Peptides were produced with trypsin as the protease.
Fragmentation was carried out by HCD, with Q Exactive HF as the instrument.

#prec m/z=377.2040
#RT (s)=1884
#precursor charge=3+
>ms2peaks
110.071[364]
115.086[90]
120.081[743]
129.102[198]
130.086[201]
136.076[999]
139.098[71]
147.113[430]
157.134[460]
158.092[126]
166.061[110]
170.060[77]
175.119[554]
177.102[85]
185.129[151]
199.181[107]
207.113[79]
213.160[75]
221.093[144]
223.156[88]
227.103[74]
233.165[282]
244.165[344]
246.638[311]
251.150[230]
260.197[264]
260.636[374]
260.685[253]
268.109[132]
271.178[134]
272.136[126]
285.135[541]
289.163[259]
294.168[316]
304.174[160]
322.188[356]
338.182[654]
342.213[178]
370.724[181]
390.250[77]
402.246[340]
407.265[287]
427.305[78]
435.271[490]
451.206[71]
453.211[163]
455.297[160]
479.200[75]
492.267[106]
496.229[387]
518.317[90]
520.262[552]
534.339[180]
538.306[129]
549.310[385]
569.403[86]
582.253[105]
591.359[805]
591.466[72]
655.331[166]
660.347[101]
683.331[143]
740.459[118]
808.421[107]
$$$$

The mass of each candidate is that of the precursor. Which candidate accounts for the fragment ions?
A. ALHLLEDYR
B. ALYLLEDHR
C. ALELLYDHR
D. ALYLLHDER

Choice A, ALHLLEDYR.

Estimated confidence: high, 99%
Annotated peaks:
175.12,y(1)
338.18,y(2)
453.21,y(3)
582.25,y(4)
808.42,y(6)
185.13,b(2)
322.19,b(3)
435.27,b(4)
158.09,y(1)-NH3
304.17,b(3)-H2O
157.13,a(2)
110.07,immonium H
136.08,immonium Y